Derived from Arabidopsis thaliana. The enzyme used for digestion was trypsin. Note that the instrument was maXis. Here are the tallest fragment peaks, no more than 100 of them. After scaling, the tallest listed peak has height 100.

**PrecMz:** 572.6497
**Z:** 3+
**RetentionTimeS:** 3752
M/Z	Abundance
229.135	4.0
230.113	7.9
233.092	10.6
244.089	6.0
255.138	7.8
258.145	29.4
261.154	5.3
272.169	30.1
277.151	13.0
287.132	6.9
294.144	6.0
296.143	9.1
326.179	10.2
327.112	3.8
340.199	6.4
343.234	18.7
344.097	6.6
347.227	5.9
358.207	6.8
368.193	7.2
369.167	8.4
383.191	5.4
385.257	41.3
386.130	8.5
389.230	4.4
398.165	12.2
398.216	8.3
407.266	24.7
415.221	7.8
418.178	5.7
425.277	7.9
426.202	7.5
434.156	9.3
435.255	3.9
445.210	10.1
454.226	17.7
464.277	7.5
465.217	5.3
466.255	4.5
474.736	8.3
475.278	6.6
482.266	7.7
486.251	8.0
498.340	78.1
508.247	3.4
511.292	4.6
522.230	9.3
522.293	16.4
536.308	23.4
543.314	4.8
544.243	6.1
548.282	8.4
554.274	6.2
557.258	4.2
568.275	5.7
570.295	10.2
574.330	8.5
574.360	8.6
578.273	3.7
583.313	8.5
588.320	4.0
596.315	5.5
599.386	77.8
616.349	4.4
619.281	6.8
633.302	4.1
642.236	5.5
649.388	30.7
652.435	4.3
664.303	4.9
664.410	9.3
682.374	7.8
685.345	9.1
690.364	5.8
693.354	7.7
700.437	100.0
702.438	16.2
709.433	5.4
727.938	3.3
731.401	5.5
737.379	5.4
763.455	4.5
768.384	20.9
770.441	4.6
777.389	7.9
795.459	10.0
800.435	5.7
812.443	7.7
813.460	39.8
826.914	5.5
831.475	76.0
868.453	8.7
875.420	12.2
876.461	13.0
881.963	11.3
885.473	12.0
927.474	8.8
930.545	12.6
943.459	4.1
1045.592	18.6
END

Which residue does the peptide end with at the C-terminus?
Arginine, i.e. R.

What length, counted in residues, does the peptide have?
Peptide length = 17 residues.

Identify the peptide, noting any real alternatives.
SLGLETAGGVMTTLIPR (near certain)

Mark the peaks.
230.113 [int. TAG]; 258.145 [b3+]; 272.169 [y2+]; 385.257 [y3+]; 415.221 [int. LETA]; 425.277 [int. TLIP]; 482.266 [b5-H2O+]; 498.340 [y4+]; 583.313 [b6-H2O+]; 599.386 [y5+]; 700.437 [y6+]; 768.384 [b9-H2O+]; 813.460 [y7-H2O+]; 831.475 [y7+]; 885.473 [b10+]; 930.545 [y8+]

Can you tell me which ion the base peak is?
m/z 700.437: y6+, the last 6 residues (TTLIPR), charge 1+.

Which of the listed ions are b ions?
b3 and b10.